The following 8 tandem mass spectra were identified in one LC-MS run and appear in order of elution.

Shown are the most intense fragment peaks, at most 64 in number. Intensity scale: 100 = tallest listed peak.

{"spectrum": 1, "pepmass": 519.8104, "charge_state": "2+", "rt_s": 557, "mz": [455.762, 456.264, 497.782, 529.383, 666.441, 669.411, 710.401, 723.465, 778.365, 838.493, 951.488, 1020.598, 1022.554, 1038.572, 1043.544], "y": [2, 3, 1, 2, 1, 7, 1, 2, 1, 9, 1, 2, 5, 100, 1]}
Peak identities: [(529.383, "y4"), (666.441, "y5 +H"), (723.465, "y6 +G"), (838.493, "y7 +D")]
Best hit: TVDGHLIRK 0.90
Calculated monoisotopic mass: 1037.5982 Da | Organism: Homo sapiens

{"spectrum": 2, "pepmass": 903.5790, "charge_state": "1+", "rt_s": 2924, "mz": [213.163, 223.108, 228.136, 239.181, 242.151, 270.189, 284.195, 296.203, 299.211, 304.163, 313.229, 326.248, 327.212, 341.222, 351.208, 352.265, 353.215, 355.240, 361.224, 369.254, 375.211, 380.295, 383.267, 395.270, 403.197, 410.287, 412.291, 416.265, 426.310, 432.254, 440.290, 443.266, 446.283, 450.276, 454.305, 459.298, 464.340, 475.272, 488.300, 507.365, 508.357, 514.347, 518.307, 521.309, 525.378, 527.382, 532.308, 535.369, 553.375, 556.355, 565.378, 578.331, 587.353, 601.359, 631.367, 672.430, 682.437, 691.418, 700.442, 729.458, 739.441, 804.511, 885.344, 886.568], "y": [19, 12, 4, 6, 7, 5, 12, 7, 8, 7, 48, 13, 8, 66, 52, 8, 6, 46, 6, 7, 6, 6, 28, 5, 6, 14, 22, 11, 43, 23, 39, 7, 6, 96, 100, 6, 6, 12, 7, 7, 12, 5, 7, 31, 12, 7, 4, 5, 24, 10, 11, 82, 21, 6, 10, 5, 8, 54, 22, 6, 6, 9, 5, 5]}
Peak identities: [(351.208, "y3 +FGK"), (450.276, "y4 +V"), (521.309, "y5 +A"), (578.331, "y6 +G"), (691.418, "y7 +L"), (804.511, "y8 +L"), (213.163, "b2 +VL"), (326.248, "b3 +L"), (383.267, "b4 +G"), (454.305, "b5 +A"), (553.375, "b6 +V"), (700.442, "b7 +F"), (535.369, "b6-H2O"), (682.437, "b7-H2O"), (739.441, "b8-H2O"), (426.310, "a5"), (525.378, "a6"), (886.568, "precursor-NH3"), (228.136, "internal GAV"), (242.151, "internal LGA"), (284.195, "internal LLG"), (304.163, "internal VFG"), (341.222, "internal LGAV"), (355.240, "internal LLGA"), (375.211, "internal GAVF")]
Best hit: VLLGAVFGK 0.99
Calculated monoisotopic mass: 902.5589 Da | Organism: Homo sapiens

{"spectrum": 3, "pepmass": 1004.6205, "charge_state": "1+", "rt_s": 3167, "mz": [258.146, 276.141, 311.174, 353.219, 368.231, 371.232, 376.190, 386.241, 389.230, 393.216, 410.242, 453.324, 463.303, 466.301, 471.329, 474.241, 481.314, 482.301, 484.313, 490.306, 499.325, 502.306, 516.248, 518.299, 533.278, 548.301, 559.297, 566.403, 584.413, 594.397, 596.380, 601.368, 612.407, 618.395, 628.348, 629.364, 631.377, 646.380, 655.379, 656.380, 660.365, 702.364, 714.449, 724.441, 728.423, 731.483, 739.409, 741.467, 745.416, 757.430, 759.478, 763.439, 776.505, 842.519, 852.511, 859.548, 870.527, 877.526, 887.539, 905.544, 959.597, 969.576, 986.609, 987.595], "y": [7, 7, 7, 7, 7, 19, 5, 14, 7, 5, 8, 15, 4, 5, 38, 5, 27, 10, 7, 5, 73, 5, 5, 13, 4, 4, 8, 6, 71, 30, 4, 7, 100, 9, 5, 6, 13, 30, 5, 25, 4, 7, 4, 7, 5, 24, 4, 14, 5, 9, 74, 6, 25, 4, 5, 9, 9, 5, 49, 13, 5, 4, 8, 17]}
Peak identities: [(393.216, "y3 +FQV"), (763.439, "y7"), (386.241, "b4"), (499.325, "b5 +I"), (612.407, "b6 +I"), (759.478, "b7 +F"), (887.539, "b8 +Q"), (368.231, "b4-H2O"), (481.314, "b5-H2O"), (482.301, "b5-NH3"), (594.397, "b6-H2O"), (741.467, "b7-H2O"), (471.329, "a5"), (584.413, "a6"), (731.483, "a7"), (859.548, "a8"), (986.609, "precursor-H2O"), (987.595, "precursor-NH3"), (258.146, "internal IGS"), (371.232, "internal IGSI"), (502.306, "internal IIFQ")]
Best hit: KIGSIIFQV 0.99
Calculated monoisotopic mass: 1003.6066 Da | Organism: Homo sapiens

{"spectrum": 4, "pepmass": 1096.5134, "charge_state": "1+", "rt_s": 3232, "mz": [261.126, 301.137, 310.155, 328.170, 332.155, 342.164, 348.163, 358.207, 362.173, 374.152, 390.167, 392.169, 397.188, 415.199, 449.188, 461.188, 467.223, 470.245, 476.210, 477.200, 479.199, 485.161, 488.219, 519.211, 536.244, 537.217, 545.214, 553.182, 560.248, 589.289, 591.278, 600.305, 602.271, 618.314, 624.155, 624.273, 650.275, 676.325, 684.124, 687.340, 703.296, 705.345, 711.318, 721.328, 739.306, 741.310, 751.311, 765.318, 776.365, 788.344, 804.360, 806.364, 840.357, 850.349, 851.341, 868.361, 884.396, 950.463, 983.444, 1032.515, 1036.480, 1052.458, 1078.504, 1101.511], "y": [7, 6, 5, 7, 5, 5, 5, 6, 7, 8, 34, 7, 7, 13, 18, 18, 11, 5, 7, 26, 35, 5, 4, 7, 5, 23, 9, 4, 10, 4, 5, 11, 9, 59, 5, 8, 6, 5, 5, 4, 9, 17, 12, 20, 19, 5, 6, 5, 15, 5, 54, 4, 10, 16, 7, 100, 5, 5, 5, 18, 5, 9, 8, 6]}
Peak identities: [(358.207, "y3 +EPL"), (618.314, "y5 +PY"), (705.345, "y6 +S"), (392.169, "b3 +M(ox)PF"), (479.199, "b4 +S"), (739.306, "b6 +PY"), (868.361, "b7 +E"), (600.305, "y5-H2O"), (687.340, "y6-H2O"), (328.170, "b3-CH4SO"), (415.199, "b4-CH4SO"), (461.188, "b4-H2O"), (721.328, "b6-H2O"), (804.360, "b7-CH4SO"), (850.349, "b7-H2O"), (711.318, "a6"), (840.357, "a7"), (1032.515, "precursor-CH4SO"), (1078.504, "precursor-H2O"), (261.126, "internal PY"), (348.163, "internal SPY"), (390.167, "internal PYE"), (477.200, "internal SPYE"), (851.341, "b7-H2O isotope")]
Best hit: M(ox)PFSPYEPL 0.99
Calculated monoisotopic mass: 1095.4947 Da | Organism: Homo sapiens

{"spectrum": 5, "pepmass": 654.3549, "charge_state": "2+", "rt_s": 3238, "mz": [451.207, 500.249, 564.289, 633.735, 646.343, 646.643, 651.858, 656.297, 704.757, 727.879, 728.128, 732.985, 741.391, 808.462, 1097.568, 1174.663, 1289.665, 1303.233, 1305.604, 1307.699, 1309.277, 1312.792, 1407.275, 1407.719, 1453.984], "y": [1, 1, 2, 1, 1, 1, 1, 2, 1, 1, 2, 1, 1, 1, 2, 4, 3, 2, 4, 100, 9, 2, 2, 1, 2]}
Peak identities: [(500.249, "y4"), (741.391, "y6 +QI"), (1097.568, "y9 +DQL"), (808.462, "b7"), (1174.663, "b10 +THK"), (1307.699, "precursor")]
Best hit: PLDQLQITHKD 0.90
Calculated monoisotopic mass: 1306.6881 Da | Organism: Homo sapiens

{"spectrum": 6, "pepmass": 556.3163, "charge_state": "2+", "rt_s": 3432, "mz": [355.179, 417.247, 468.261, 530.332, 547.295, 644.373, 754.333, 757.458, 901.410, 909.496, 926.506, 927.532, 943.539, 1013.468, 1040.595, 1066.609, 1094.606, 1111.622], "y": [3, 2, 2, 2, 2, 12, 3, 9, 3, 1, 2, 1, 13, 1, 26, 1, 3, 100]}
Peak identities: [(417.247, "y3 +REL"), (530.332, "y4 +L"), (644.373, "y5 +N"), (757.458, "y6 +L"), (943.539, "y7 +W"), (1040.595, "y8 +P"), (355.179, "b3 +APW"), (468.261, "b4 +L"), (926.506, "y7-NH3"), (1111.622, "precursor")]
Best hit: APWLNLREL 0.99
Calculated monoisotopic mass: 1110.6186 Da

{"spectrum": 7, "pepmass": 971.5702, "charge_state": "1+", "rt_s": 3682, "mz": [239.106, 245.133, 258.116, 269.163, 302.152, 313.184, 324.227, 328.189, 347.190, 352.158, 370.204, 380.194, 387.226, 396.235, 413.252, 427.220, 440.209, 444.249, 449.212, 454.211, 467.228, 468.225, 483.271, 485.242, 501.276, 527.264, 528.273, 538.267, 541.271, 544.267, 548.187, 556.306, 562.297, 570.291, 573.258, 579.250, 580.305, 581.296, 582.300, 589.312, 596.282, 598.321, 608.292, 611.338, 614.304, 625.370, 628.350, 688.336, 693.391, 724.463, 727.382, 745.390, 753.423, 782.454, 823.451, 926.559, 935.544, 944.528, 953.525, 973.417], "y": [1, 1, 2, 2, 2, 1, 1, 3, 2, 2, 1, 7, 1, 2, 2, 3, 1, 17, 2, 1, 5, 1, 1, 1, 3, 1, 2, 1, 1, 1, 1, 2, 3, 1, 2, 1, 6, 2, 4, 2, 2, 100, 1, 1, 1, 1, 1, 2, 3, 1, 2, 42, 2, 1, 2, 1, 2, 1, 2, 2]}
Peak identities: [(347.190, "y3 +QSI"), (444.249, "y4 +P"), (501.276, "y5 +G"), (598.321, "y6 +P"), (745.390, "y7 +F"), (625.370, "b6"), (753.423, "b7 +Q"), (427.220, "y4-NH3"), (483.271, "y5-H2O"), (580.305, "y6-H2O"), (581.296, "y6-NH3"), (727.382, "y7-H2O"), (823.451, "b8-NH3"), (953.525, "precursor-H2O"), (245.133, "internal FP"), (302.152, "internal FPG"), (380.194, "internal PGPQ"), (467.228, "internal PGPQS"), (468.225, "internal PGPQS isotope")]
Best hit: LIFPGPQSI 0.99
Calculated monoisotopic mass: 970.5488 Da | Organism: Homo sapiens

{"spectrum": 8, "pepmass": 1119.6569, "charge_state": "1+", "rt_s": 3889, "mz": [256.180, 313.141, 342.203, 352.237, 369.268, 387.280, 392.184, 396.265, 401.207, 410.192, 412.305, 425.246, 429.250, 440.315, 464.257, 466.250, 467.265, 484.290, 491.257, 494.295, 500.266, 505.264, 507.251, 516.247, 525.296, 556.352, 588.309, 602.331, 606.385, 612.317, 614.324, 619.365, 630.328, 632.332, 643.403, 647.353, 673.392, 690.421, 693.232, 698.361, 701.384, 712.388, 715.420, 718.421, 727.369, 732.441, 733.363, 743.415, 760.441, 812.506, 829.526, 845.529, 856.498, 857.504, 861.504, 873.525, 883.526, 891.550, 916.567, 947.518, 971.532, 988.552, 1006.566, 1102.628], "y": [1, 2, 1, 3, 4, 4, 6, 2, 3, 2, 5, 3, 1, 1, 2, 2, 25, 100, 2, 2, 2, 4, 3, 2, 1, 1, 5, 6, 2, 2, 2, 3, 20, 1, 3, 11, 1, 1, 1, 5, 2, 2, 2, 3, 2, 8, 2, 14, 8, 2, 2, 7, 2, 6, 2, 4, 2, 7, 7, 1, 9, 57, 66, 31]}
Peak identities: [(256.180, "b2 +RV"), (369.268, "b3 +I"), (484.290, "b4 +D"), (647.353, "b5 +Y"), (760.441, "b6 +I"), (873.525, "b7 +L"), (988.552, "b8 +D"), (342.203, "y3-H2O"), (467.265, "b4-NH3"), (630.328, "b5-NH3"), (743.415, "b6-NH3"), (856.498, "b7-NH3"), (971.532, "b8-NH3"), (619.365, "a5"), (732.441, "a6"), (845.529, "a7"), (1102.628, "precursor-NH3"), (392.184, "internal IDY"), (491.257, "internal VIDY"), (505.264, "internal IDYI")]
Best hit: RVIDYILDL 0.99
Calculated monoisotopic mass: 1118.6336 Da | Organism: Homo sapiens

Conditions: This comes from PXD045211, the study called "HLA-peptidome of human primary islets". Sample origin: Homo sapiens. Conditions of this sample: material: pancreatic islets; clinical group: non-diabetic donor; treatment: none (untreated); extract: HLA class I-bound peptides (W6/32 immunoprecipitation). The spectra come from peptides that were not subjected to protease digestion. The experiment used timsTOF SCP as its mass spectrometer.